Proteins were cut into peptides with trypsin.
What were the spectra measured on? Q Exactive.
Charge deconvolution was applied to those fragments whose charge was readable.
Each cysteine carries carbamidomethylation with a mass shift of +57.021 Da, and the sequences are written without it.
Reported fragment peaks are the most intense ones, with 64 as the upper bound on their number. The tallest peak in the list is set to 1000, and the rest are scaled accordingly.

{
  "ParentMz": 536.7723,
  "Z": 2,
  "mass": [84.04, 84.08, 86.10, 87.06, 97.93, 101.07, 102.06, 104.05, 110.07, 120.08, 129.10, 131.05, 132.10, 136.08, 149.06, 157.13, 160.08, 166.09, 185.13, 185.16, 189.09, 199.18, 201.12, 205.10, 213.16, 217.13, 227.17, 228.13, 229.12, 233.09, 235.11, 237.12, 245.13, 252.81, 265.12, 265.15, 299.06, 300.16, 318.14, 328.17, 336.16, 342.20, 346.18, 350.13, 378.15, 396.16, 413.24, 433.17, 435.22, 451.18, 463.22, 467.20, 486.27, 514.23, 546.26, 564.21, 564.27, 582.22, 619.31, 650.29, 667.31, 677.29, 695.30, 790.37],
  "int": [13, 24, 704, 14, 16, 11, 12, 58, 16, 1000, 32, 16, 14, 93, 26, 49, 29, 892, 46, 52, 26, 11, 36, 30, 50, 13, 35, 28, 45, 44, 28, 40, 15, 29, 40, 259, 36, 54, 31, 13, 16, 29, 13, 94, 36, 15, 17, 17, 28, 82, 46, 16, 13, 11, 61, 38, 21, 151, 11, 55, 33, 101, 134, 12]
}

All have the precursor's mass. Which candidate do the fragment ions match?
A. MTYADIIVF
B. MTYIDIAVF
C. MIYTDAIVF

A: MTYADIIVF.

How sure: 0.99
Peak assignments:
- 120.08: imm F
- 166.09: y1
- 86.10: imm L/I
- 265.15: y2
- 582.22: b5
- 695.30: b6
- 677.29: b6-H2O
- 350.13: YAD internal
- 136.08: imm Y
- 451.18: TYAD internal
- 104.05: imm M
- 300.16: ADI internal
- 185.16: IV-CO internal
- 213.16: IV internal
- 463.22: YADI internal
- 229.12: DI internal
- 233.09: b2
- 265.12: TY internal
- 237.12: TY-CO internal
- 564.21: b5-H2O
- 378.15: b3-H2O
- 201.12: DI-CO internal
- 227.17: II internal
- 667.31: a6
- 318.14: TYA-H2O internal
- 205.10: a2
- 342.20: DII internal
- 235.11: YA internal
- 413.24: ADII internal
- 467.20: b4
- 336.16: TYA internal
- 396.16: b3
- 790.37: b7-H2O
- 199.18: II-CO internal